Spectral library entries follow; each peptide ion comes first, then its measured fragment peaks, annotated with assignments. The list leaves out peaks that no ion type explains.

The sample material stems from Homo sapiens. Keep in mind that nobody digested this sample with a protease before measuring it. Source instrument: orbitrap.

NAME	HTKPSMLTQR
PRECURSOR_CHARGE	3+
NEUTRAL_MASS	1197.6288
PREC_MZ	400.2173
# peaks
ion at 84.044, 13 Q-NH3 immonium
ion at 84.082, 14 K-NH3 immonium
ion at 86.097, 100 L/I immonium
ion at 110.072, 33 H immonium
ion at 112.088, 8 R-NH3 immonium
ion at 158.092, 5 y1-NH3+
ion at 175.120, 86 y1+
ion at 239.115, 8 b2+
ion at 303.177, 5 y2+
ion at 404.225, 41 y3+
ion at 517.309, 33 y4+
ion at 648.344, 8 y5+
ion at 735.376, 5 y6+
ion at 832.432, 9 y7+
//
ID confidence: 99%